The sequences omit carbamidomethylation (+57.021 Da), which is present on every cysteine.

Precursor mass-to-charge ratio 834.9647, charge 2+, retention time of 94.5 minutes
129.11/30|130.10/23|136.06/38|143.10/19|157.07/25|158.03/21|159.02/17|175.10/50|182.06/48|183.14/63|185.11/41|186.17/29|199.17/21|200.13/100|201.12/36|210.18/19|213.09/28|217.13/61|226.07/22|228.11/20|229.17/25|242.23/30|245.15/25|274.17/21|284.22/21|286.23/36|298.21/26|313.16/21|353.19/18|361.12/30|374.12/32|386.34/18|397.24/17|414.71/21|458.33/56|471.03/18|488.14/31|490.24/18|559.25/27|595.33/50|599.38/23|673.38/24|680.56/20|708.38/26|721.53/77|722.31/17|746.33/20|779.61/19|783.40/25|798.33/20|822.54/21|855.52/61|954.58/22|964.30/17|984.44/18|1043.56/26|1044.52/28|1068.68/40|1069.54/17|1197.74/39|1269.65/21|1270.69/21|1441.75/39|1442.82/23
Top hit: QVPFENVFLHGLIR (near certain, 99%)
Mass error: +0.1 ppm
Explained intensity: 36%
Cleavages seen: 9 of 13
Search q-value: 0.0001
Protein: Valine--tRNA ligase (valS, I7G5N8)
Location: 521-534
Order not shown by the fragments: Q1-V2, P3-F4, G11-I13
What each peak is:
129.11/30 [n/a]|130.10/23 [n/a]|136.06/38 [n/a]|143.10/19 [n/a]|157.07/25 [y1-18]|158.03/21 [n/a]|159.02/17 [n/a]|175.10/50 [y1]|182.06/48 [n/a]|183.14/63 [n/a]|185.11/41 [n/a]|186.17/29 [n/a]|199.17/21 [n/a]|200.13/100 [a2]|201.12/36 [n/a]|210.18/19 [b2-18]|213.09/28 [n/a]|217.13/61 [n/a]|226.07/22 [n/a]|228.11/20 [b2]|229.17/25 [n/a]|242.23/30 [n/a]|245.15/25 [n/a]|274.17/21 [n/a]|284.22/21 [n/a]|286.23/36 [n/a]|298.21/26 [n/a]|313.16/21 [n/a]|353.19/18 [n/a]|361.12/30 [n/a]|374.12/32 [n/a]|386.34/18 [n/a]|397.24/17 [n/a]|414.71/21 [n/a]|458.33/56 [y4]|471.03/18 [n/a]|488.14/31 [n/a]|490.24/18 [n/a]|559.25/27 [n/a]|595.33/50 [y5]|599.38/23 [y10^2+]|673.38/24 [n/a]|680.56/20 [n/a]|708.38/26 [y6]|721.53/77 [y12^2+]|722.31/17 [n/a]|746.33/20 [n/a]|779.61/19 [n/a]|783.40/25 [n/a]|798.33/20 [n/a]|822.54/21 [n/a]|855.52/61 [y7]|954.58/22 [y8]|964.30/17 [n/a]|984.44/18 [n/a]|1043.56/26 [n/a]|1044.52/28 [n/a]|1068.68/40 [y9]|1069.54/17 [y9 iso1]|1197.74/39 [y10]|1269.65/21 [n/a]|1270.69/21 [n/a]|1441.75/39 [y12]|1442.82/23 [y12 iso1]

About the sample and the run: Sampled organism(s): Mycolicibacterium smegmatis. The sample: material: whole cells; medium: Middlebrook 7H9; time: mid-exponential phase (OD600 0.8); genotype: nagA deletion mutant. Proteins were subjected to digestion with trypsin. Spectra were acquired on Orbitrap Fusion. Low-resolution MS/MS; allow 0.5 m/z on fragment masses.